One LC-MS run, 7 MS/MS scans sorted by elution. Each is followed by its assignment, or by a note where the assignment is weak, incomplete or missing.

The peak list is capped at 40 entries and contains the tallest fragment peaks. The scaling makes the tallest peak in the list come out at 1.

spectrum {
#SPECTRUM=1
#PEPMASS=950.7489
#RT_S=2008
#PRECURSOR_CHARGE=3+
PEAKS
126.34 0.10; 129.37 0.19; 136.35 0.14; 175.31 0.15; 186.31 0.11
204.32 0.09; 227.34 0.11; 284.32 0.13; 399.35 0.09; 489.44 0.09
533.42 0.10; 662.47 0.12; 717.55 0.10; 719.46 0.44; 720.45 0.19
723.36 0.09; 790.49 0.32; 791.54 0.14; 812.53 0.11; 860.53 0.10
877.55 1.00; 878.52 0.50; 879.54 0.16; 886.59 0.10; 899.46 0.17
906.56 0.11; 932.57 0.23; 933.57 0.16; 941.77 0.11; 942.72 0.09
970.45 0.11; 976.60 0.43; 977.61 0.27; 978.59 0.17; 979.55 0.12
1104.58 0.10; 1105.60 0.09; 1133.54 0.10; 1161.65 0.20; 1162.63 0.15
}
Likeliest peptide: TKDEM[Oxidation]DYAYGVDGPEGQVSAGGNTNTR selected as M+2 [highly likely]
PTMs: oxidation on M5
Share of listed intensity explained: 59%
Order not shown by the fragments: T1-Y7, G10-E15, G22-T26
Labelled peaks:
| m/z | ion |
|---|---|
| 175.31 | y(1)+ |
| 662.47 | y(6)+ |
| 719.46 | y(7)+ |
| 720.45 | y(7)+ isotope |
| 790.49 | y(8)+ |
| 791.54 | y(8)+ isotope |
| 860.53 | y(9)-NH3+ |
| 877.55 | y(9)+ |
| 878.52 | y(9)+ isotope |
| 899.46 | b(7)+ |
| 970.45 | b(8)+ |
| 976.60 | y(10)+ |
| 977.61 | y(10)+ isotope |
| 1104.58 | y(11)+ |
| 1133.54 | b(9)+ |
| 1161.65 | y(12)+ |

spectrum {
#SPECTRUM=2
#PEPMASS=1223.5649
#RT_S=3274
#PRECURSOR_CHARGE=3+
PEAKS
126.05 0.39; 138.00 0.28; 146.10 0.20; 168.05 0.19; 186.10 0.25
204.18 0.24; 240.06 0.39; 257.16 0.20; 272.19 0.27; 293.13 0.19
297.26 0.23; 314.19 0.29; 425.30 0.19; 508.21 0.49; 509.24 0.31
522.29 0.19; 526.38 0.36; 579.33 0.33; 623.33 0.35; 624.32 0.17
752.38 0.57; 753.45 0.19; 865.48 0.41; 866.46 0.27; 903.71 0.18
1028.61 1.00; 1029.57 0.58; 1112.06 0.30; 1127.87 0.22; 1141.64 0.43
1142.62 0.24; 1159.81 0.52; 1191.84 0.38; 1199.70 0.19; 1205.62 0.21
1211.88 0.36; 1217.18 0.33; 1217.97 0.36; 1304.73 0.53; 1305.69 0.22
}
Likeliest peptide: QQGQTASSSTGPSIDHTTGTSNGYYIYIETSYPR selected as M+1 [highly likely]
PTMs: none
Share of listed intensity explained: 49%
Order not shown by the fragments: Q4-D15, H16-Y24, S31-Y32, P33-R34
Labelled peaks:
| m/z | ion |
|---|---|
| 257.16 | b(2)+ |
| 272.19 | y(2)+ |
| 314.19 | b(3)+ |
| 425.30 | b(4)-NH3+ |
| 522.29 | y(4)+ |
| 623.33 | y(5)+ |
| 624.32 | y(5)+ isotope |
| 752.38 | y(6)+ |
| 753.45 | y(6)+ isotope |
| 865.48 | y(7)+ |
| 866.46 | y(7)+ isotope |
| 1028.61 | y(8)+ |
| 1029.57 | y(8)+ isotope |
| 1112.06 | y(19)++ |
| 1141.64 | y(9)+ |
| 1142.62 | y(9)+ isotope |
| 1304.73 | y(10)+ |
| 1305.69 | y(10)+ isotope |

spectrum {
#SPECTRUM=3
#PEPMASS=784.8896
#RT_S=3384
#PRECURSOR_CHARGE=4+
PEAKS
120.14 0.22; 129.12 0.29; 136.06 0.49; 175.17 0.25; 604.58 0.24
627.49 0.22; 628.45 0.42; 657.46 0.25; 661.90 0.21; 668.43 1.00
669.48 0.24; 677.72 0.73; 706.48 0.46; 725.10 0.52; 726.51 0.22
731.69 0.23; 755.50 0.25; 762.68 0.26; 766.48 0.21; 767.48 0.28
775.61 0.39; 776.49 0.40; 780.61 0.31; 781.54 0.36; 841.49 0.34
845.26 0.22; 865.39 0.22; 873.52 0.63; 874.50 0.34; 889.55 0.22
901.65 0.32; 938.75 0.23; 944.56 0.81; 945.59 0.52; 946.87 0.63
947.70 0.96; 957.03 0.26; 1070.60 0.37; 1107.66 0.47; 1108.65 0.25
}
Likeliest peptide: [Carbamidomethyl]-NRLDAVDATGHQLISEDHYASELIQQR [less likely]; alternatively NRLD[Carbamidomethyl]AVDATGHQLISEDHYASELIQQR [less likely]
Labelled peaks, assuming the first:
| m/z | ion |
|---|---|
| 136.06 | imm(Y) |
| 175.17 | y(1)+ |
| 604.58 | b(11)++ |
| 627.49 | b(5)+ |
| 657.46 | y(5)+ |
| 668.43 | b(12)++ |
| 677.72 | b(18)+++ |
| 725.10 | b(13)++ |
| 726.51 | b(6)+ |
| 755.50 | b(20)+++ |
| 766.48 | y(20)+++ |
| 780.61 | precursor-H2O++++ |
| 781.54 | b(14)++ |
| 841.49 | b(7)+ |
| 845.26 | y(14)++ |
| 865.39 | b(23)+++ |
| 873.52 | y(7)+ |
| 874.50 | y(7)+ isotope |
| 889.55 | b(16)++ |
| 901.65 | y(15)++ |
| 944.56 | y(8)+ |
| 945.59 | y(8)+ isotope |
| 946.87 | b(17)++ |
| 1070.60 | b(10)+ |
| 1107.66 | y(9)+ |
| 1108.65 | y(9)+ isotope |

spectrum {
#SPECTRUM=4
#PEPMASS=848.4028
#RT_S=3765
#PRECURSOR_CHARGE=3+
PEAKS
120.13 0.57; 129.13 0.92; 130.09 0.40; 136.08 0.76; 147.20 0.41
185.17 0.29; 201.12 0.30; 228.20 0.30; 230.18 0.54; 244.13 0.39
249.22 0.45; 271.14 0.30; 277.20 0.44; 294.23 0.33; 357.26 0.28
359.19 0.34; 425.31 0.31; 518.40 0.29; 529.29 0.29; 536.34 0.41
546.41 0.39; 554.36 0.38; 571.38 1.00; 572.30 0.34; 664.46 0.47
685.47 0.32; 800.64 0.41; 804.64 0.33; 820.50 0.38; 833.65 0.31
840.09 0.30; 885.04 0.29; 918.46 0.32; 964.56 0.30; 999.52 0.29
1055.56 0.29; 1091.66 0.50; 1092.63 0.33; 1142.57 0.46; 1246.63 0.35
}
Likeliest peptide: [Carbamidomethyl]-SPDGDKYIEC[Carbamidomethyl]TENEAIKELFK [less likely]; alternatively SPD[Carbamidomethyl]GDKYIEC[Carbamidomethyl]TENEAIKELFK [less likely]
Labelled peaks, assuming the first:
| m/z | ion |
|---|---|
| 120.13 | imm(F) |
| 129.13 | y(1)-H2O+ |
| 136.08 | imm(Y) |
| 147.20 | y(1)+ |
| 294.23 | y(2)+ |
| 357.26 | b(3)+ |
| 518.40 | y(4)-H2O+ |
| 529.29 | b(5)+ |
| 536.34 | y(4)+ |
| 546.41 | y(9)++ |
| 664.46 | y(5)+ |
| 800.64 | y(20)+++ |
| 820.50 | b(7)+ |
| 840.09 | b(14)-NH3++ |
| 1091.66 | y(9)+ |
| 1092.63 | y(9)+ isotope |

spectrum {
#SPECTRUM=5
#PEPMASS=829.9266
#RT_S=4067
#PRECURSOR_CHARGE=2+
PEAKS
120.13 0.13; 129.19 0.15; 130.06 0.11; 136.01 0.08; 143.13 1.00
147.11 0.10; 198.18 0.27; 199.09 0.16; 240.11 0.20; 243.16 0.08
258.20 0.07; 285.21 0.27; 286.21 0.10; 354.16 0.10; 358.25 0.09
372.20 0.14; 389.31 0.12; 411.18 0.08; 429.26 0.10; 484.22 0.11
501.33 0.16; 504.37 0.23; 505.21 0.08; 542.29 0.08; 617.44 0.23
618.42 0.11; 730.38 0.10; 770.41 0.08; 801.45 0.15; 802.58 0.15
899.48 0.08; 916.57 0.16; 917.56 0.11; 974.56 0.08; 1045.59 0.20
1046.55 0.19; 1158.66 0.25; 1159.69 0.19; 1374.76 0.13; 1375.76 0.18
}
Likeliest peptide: [Carbamidomethyl]-LNSELEDAIIDLEK [more likely than not]
Labelled peaks:
| m/z | ion |
|---|---|
| 129.19 | y(1)-H2O+ |
| 143.13 | a(1)+ |
| 147.11 | y(1)+ |
| 258.20 | y(2)-H2O+ |
| 285.21 | b(2)+ |
| 354.16 | b(3)-H2O+ |
| 372.20 | b(3)+ |
| 389.31 | y(3)+ |
| 484.22 | b(4)-NH3+ |
| 501.33 | b(4)+ |
| 504.37 | y(4)+ |
| 505.21 | y(4)+ isotope |
| 617.44 | y(5)+ |
| 618.42 | y(5)+ isotope |
| 730.38 | y(6)+ |
| 801.45 | y(7)+ |
| 899.48 | y(8)-NH3+ |
| 916.57 | y(8)+ |
| 917.56 | y(8)+ isotope |
| 1045.59 | y(9)+ |
| 1158.66 | y(10)+ |
| 1159.69 | y(10)+ isotope |
| 1374.76 | y(12)+ |

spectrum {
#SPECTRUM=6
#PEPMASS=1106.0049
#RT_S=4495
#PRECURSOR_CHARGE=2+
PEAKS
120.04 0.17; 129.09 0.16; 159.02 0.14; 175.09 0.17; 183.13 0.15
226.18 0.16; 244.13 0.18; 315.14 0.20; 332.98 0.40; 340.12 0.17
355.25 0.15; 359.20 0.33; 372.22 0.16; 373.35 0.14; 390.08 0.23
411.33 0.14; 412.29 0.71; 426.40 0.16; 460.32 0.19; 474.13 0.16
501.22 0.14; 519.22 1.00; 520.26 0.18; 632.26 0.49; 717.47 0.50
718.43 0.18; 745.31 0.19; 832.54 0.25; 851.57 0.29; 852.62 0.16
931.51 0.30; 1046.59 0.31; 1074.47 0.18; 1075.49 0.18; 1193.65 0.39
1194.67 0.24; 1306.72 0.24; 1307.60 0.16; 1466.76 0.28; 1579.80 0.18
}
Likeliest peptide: [Carbamidomethyl]-C[Carbamidomethyl]DGEILC[Carbamidomethyl]LFDVDGTVTPSR [more likely than not]
Labelled peaks:
| m/z | ion |
|---|---|
| 120.04 | imm(F) |
| 175.09 | y(1)+ |
| 244.13 | y(2)-H2O+ |
| 315.14 | b(2)-H2O+ |
| 332.98 | b(2)+ |
| 359.20 | y(3)+ |
| 372.22 | b(3)-H2O+ |
| 390.08 | b(3)+ |
| 460.32 | y(4)+ |
| 501.22 | b(4)-H2O+ |
| 519.22 | b(4)+ |
| 520.26 | b(4)+ isotope |
| 632.26 | b(5)+ |
| 717.47 | y(7)+ |
| 718.43 | y(7)+ isotope |
| 745.31 | b(6)+ |
| 832.54 | y(8)+ |
| 931.51 | y(9)+ |
| 1046.59 | y(10)+ |
| 1193.65 | y(11)+ |
| 1194.67 | y(11)+ isotope |
| 1306.72 | y(12)+ |
| 1307.60 | y(12)+ isotope |
| 1466.76 | y(13)+ |
| 1579.80 | y(14)+ |

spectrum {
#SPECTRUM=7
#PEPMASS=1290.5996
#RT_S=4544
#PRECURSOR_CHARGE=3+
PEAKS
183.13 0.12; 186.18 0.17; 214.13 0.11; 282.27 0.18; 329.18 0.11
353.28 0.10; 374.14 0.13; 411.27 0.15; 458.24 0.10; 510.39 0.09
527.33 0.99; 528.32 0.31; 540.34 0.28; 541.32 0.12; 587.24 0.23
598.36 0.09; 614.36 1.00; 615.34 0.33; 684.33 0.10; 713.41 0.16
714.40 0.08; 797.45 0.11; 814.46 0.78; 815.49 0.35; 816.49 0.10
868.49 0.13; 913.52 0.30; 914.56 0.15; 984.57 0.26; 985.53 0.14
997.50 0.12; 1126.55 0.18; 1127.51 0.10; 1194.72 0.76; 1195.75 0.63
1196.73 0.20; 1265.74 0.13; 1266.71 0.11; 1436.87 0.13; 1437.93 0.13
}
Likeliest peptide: [Carbamidomethyl]-GVDEEPLAEEPVEFLC[Carbamidomethyl]DC[Carbamidomethyl]SEAGNAPLAVTVSPPTGR [more likely than not]
Labelled peaks:
| m/z | ion |
|---|---|
| 186.18 | a(2)+ |
| 214.13 | b(2)+ |
| 329.18 | b(3)+ |
| 458.24 | b(4)+ |
| 510.39 | y(5)-NH3+ |
| 527.33 | y(5)+ |
| 528.32 | y(5)+ isotope |
| 587.24 | b(5)+ |
| 614.36 | y(6)+ |
| 615.34 | y(6)+ isotope |
| 684.33 | b(6)+ |
| 713.41 | y(7)+ |
| 714.40 | y(7)+ isotope |
| 797.45 | b(7)+ or y(8)-NH3+ |
| 814.46 | y(8)+ |
| 815.49 | y(8)+ isotope |
| 868.49 | b(8)+ |
| 913.52 | y(9)+ |
| 914.56 | y(9)+ isotope |
| 984.57 | y(10)+ |
| 985.53 | y(10)+ isotope |
| 997.50 | b(9)+ |
| 1126.55 | b(10)+ |
| 1127.51 | b(10)+ isotope |
| 1194.72 | y(12)+ |
| 1195.75 | y(12)+ isotope |
| 1265.74 | y(13)+ |
| 1266.71 | y(13)+ isotope |
| 1436.87 | y(15)+ |

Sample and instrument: The sample analysed here came from Exaiptasia diaphana. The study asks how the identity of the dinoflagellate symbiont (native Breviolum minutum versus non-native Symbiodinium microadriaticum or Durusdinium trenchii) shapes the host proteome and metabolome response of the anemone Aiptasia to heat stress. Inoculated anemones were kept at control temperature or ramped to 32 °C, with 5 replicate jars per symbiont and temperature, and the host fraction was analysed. Recorded for this sample: material: host tissue fraction (symbionts removed). Proteins were cut into peptides with trypsin. The instrument was Orbitrap Fusion Lumos, and the fragmentation method was HCD. Expect fragment mass errors of up to 0.5 m/z.